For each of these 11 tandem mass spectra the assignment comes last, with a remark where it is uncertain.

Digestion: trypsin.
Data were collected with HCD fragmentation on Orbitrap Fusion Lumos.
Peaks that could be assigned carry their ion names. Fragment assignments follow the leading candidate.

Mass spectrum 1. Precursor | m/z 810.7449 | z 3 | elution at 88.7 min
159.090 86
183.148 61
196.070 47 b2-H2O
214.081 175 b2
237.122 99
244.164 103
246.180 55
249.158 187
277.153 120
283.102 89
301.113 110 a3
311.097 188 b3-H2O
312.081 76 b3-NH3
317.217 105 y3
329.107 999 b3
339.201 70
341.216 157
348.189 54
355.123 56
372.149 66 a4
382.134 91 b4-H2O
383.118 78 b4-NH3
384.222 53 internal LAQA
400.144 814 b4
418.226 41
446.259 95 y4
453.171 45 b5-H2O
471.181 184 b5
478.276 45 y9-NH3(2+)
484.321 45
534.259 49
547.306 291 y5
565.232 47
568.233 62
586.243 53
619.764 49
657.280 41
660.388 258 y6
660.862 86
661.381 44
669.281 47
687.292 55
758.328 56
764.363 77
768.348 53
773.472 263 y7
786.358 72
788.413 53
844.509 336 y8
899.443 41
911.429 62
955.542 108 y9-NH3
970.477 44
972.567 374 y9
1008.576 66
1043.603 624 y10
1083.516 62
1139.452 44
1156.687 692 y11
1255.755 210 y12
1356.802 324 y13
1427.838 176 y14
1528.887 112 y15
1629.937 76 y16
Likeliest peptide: [Formyl]-ANDAAGDGTTTATVLAQAIITEGLK, 0.80

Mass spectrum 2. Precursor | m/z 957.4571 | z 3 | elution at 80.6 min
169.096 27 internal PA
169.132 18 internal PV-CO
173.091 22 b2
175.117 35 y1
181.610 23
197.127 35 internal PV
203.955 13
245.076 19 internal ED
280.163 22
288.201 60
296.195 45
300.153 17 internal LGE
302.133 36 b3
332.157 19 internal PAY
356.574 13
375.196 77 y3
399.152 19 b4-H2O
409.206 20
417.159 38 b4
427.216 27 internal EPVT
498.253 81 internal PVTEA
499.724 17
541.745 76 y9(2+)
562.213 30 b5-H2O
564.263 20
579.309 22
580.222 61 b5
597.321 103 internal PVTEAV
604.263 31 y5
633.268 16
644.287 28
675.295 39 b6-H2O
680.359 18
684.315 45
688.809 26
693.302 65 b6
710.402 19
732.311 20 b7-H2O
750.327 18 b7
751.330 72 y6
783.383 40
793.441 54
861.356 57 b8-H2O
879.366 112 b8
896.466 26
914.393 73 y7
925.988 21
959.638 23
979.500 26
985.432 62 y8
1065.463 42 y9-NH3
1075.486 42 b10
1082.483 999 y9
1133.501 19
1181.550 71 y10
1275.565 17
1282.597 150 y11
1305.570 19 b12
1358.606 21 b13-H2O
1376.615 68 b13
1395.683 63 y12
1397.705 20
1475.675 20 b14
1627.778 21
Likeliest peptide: TAEDYLGEPVTEAVITVPAYFNDAQ[Deamidated]R, 0.95

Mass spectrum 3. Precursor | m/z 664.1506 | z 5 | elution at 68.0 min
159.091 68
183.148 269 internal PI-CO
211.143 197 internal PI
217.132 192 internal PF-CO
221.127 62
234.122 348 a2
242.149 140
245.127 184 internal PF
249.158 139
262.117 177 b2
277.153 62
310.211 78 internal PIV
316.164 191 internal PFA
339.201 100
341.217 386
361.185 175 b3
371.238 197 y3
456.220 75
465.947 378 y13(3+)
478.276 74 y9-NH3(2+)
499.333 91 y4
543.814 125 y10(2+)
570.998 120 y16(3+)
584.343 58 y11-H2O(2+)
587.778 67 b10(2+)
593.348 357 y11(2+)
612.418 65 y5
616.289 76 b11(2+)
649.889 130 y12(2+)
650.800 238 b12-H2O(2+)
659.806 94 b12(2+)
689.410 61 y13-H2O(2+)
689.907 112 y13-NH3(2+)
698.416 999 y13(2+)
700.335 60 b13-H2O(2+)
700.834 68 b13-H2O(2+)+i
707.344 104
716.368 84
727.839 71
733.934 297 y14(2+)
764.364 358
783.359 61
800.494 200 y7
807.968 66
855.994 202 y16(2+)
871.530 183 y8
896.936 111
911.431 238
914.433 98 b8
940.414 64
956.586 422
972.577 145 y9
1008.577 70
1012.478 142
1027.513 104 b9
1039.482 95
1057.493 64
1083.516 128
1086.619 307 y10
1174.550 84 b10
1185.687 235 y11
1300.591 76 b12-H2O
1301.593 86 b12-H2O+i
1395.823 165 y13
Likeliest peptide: NFVLSHTDLM[Oxidation]GSVSTPFAPIVNTATSLKPVR with an M+1 precursor, 0.99

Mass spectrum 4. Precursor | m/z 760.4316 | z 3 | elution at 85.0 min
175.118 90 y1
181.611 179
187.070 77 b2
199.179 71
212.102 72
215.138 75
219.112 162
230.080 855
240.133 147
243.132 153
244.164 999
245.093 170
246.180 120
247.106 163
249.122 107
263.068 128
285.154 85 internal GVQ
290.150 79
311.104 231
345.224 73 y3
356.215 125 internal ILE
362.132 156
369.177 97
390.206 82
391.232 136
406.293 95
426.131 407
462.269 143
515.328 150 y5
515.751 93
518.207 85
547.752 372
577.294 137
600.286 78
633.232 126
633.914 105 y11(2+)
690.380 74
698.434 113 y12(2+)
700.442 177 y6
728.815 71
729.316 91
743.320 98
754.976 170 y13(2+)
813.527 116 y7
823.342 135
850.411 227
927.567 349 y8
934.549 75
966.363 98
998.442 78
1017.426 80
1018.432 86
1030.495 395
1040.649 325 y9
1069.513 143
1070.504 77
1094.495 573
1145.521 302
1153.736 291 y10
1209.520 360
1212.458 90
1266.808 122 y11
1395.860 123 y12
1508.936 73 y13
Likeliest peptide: EGVQEDILEILLNLK[Carbamidomethyl]GLAVR, 0.75

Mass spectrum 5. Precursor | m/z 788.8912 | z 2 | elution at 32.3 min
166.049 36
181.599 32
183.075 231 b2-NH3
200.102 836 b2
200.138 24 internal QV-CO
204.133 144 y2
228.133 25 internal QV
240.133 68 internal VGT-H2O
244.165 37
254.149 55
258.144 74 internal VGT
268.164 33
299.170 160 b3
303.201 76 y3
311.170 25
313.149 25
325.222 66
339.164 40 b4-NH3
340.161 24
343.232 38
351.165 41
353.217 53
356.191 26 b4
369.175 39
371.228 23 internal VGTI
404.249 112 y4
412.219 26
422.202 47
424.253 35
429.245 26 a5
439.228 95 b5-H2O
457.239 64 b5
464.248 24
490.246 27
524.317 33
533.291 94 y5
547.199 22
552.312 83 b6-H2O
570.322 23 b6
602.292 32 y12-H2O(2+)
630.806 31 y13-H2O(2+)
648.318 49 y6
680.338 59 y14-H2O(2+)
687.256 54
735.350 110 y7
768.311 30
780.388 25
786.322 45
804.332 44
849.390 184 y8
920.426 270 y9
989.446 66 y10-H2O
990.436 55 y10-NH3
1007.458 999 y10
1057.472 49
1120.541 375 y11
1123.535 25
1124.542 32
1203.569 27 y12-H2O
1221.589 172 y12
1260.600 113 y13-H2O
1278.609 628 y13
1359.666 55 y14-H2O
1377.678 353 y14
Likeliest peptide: AQVGTISANSDETVGK, 0.99

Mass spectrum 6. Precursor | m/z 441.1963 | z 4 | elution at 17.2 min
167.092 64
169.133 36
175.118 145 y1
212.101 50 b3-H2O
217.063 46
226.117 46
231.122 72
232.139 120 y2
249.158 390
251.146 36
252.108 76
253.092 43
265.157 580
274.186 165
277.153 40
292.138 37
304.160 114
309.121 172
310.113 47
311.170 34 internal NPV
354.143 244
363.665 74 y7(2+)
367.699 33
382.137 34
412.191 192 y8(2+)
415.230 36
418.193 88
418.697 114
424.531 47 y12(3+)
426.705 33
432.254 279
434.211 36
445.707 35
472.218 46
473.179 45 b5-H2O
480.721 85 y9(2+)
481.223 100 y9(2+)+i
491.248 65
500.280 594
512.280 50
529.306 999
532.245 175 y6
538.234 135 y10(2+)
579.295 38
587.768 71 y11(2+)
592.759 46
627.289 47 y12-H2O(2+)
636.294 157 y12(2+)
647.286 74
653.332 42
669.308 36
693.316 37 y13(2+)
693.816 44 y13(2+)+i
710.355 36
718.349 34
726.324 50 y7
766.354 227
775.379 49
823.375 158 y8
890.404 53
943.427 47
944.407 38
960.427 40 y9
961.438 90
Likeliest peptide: GTAM[Oxidation]NPVDHPH[Carbamidomethyl]GGGEGR, 0.70

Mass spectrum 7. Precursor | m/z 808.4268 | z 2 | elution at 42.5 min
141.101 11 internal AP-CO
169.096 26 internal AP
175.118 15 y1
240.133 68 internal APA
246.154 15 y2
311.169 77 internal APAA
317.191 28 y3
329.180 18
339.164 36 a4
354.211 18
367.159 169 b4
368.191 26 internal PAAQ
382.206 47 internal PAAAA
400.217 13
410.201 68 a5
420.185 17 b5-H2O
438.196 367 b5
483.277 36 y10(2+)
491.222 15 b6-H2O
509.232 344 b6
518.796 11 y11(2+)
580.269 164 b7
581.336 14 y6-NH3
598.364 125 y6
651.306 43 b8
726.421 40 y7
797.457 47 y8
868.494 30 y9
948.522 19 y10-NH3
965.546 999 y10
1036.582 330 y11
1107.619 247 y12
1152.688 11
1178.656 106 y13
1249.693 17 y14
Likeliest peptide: [Glu->pyro-Glu]-ESAPAAAAPAAQPALAAR, 0.70

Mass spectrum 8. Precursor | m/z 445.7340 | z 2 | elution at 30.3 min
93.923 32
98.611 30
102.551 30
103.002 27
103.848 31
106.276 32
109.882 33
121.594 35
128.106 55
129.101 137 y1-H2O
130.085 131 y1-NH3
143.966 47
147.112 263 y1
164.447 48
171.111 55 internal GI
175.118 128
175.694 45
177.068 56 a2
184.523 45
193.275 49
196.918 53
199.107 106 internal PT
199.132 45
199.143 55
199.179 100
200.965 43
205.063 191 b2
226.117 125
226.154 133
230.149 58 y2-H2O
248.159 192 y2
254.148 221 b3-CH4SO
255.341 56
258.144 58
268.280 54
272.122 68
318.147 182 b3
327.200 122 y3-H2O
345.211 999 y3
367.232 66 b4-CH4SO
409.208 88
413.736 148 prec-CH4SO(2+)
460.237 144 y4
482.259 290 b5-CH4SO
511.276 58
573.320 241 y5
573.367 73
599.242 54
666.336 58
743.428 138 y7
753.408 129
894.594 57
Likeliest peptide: M[Oxidation]GILDPTK, 0.99

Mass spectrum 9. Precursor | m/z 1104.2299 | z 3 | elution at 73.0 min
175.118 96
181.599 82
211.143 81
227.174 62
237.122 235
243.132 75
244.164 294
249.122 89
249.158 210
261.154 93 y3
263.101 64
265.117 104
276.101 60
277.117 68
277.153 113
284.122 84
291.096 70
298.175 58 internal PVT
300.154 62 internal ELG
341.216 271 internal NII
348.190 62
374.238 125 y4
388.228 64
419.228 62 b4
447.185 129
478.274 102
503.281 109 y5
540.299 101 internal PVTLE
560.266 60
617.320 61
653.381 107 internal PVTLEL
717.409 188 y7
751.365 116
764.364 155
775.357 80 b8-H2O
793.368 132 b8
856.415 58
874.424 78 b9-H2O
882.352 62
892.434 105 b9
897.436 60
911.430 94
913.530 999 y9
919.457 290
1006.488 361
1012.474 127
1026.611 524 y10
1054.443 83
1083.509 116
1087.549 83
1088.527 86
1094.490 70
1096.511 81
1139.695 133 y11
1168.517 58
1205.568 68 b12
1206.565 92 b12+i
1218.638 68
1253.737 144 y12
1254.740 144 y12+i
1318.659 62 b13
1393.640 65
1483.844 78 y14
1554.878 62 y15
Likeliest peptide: VAFTGSTEVGQQIM[Oxidation]QYATQ[Deamidated]NIIPVTLELGGK, 0.70; else VAFTGSTEVGQQIM[Oxidation]QYATQN[Deamidated]IIPVTLELGGK, 0.20; else VAFTGSTEVGQQIM[Oxidation]Q[Deamidated]YATQNIIPVTLELGGK, 0.05
The peaks do not settle the modification site.

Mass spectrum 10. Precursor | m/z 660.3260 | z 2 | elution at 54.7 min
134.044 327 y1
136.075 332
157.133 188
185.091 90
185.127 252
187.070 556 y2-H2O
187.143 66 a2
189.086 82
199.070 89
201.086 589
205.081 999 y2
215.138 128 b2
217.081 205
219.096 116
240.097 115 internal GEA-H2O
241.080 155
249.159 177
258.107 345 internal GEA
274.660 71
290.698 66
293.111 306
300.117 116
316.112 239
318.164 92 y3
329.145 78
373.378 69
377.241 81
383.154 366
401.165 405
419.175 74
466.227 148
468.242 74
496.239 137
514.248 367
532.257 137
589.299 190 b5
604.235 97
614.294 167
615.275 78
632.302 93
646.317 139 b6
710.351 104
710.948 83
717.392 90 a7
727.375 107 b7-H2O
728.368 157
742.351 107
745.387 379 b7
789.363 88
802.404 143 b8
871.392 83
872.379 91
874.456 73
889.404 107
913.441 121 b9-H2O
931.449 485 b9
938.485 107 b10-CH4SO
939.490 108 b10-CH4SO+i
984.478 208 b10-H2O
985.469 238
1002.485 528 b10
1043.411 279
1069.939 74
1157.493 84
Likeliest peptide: ITLNM[Oxidation]GVGEAIAD, 0.99

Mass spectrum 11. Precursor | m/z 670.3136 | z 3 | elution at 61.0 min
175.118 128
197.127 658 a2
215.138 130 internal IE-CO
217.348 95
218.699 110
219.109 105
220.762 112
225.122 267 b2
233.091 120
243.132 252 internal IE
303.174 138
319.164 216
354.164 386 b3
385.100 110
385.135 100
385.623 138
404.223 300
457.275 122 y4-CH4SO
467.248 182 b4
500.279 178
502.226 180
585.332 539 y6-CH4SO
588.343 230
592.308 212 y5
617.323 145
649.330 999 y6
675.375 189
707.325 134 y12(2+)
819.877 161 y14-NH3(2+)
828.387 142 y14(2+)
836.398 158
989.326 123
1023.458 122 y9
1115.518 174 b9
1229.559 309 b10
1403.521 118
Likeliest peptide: [Glu->pyro-Glu]-EIELEDKFENMGAQM[Oxidation]VK, 0.70